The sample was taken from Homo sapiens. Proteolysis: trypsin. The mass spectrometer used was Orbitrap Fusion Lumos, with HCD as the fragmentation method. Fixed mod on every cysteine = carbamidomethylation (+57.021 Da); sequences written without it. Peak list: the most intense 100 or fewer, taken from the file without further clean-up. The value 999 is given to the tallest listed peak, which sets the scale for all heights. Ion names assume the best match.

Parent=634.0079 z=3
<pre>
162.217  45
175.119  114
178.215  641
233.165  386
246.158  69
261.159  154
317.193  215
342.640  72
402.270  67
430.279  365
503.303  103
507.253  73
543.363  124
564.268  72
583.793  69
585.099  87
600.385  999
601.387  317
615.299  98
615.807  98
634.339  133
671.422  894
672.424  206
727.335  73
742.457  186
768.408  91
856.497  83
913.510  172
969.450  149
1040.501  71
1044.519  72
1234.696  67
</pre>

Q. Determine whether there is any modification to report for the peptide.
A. Yes, modified as follows: a diglycine remnant of ubiquitin on K3.

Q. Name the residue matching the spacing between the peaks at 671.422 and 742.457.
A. A residue mass of 71.037, that of alanine (A), matches the observed gap of 71.035.

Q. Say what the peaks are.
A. y6 at 600.385; y7 at 671.422; a2 at 233.165; y4 at 430.279; y6 M+1 at 601.387; y3 at 317.193; y7 M+1 at 672.424; y8 at 742.457; y10 at 913.510; b2 at 261.159; y5 at 543.363; y1 at 175.119; b3 at 503.303; b10++ M+1 at 615.807; b10++ at 615.299; y9 at 856.497; b8 at 1044.519; y2 at 246.158

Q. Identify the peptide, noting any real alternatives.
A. FIK[GG]YTGYGNAAGLLAAR
Reliability: almost certain